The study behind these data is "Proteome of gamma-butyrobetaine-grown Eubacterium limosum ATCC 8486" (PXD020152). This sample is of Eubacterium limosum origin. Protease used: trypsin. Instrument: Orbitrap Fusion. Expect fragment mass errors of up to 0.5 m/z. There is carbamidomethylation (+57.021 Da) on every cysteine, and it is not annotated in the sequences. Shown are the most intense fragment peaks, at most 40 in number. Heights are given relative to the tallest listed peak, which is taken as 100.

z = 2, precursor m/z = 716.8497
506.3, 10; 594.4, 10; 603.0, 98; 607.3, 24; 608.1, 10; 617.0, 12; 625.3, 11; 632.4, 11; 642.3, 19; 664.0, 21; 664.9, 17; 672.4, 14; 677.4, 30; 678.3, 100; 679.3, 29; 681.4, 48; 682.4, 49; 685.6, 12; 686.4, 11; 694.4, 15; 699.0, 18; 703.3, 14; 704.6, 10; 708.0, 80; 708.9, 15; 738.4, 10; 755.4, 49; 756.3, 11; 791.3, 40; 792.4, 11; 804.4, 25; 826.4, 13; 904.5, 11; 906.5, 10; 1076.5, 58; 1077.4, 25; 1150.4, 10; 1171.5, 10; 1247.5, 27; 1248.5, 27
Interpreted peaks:
y4: 506.3
y5: 607.3
y6: 678.3
y7: 791.3
y8: 904.5
y10: 1076.5
y11++: 603.0
b6: 642.3
b7: 755.4
b8: 826.4
b11: 1171.5
b6-NH3: 625.3
b7-NH3: 738.4
prec-H2O++: 708.0
y5 isotope: 608.1
y6 isotope: 679.3
b7 isotope: 756.3
y7 isotope: 792.4
y10 isotope: 1077.4
Suggested sequence: DLQN[+0.9840]GLIATEDSR
Match probability: 0.98
PTMs: deamidation on N4
Formula: C58H97N17O25
Calculated monoisotopic mass: 1431.6842 Da
Error: +0.5 ppm
Matched intensity: 60%
Bonds covered: 8 of 12
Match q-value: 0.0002
Measured neutral mass: 1431.685 Da
Order not fixed by the main ion series: D1-L2, N4-G5, E10-D11, S12-R13